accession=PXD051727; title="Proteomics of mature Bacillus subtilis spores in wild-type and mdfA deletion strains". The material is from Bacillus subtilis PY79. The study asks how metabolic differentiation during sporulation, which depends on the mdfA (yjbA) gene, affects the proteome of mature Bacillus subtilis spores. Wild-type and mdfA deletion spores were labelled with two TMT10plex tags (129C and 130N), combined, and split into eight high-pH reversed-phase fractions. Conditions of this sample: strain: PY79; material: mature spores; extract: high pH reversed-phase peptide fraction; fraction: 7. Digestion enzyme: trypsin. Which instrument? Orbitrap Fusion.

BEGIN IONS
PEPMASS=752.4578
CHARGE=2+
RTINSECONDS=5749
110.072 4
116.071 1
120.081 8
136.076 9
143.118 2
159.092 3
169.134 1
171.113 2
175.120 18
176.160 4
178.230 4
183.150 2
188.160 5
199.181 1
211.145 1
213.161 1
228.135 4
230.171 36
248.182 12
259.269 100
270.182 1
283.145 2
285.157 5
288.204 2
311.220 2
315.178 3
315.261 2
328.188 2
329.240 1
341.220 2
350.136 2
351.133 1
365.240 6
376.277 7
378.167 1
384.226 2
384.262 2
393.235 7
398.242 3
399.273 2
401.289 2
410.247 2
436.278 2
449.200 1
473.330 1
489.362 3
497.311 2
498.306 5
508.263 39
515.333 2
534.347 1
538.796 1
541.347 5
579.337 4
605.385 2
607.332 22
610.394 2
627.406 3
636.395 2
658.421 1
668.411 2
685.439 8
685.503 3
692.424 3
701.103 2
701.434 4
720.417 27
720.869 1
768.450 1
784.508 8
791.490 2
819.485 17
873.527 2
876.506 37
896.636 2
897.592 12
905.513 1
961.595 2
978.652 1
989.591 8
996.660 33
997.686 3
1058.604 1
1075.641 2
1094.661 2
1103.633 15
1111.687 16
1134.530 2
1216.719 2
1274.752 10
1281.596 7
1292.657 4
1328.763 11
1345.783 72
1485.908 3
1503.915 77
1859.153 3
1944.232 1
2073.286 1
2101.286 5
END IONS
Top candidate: (tmt)-YDVLVGINLLR
Probability correct: 99%
Monoisotopic mass: 1502.9024 Da
Error: -0.9 ppm
Bond coverage: 10 of 10
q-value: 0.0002
Protein match: UvrABC system protein B (uvrB, P37954)
Organism: Bacillus subtilis
Measured neutral mass: 1502.901 Da
Fragment annotation: 136.076 (immonium Y), 175.120 (y1), 230.171 (cleaved tag), 270.182 (int. LVG), 285.157 (int. GIN), 288.204 (y2), 328.188 (int. DVL), 341.220 (int. INL), 365.240 (a1), 384.226 (int. VGIN), 384.262 (y3-17), 393.235 (b1), 398.242 (int. GINL), 401.289 (y3), 498.306 (y4-17), 508.263 (b2), 515.333 (y4), 579.337 (a3), 607.332 (b3), 668.411 (y6-17), 685.439 (y6), 692.424 (a4), 720.417 (b4), 784.508 (y7), 791.490 (a5), 819.485 (b5), 876.506 (b6), 897.592 (y8), 961.595 (a7), 989.591 (b7), 996.660 (y9), 1075.641 (a8), 1094.661 (y10-17), 1103.633 (b8), 1111.687 (y10), 1216.719 (b9), 1503.915 (p)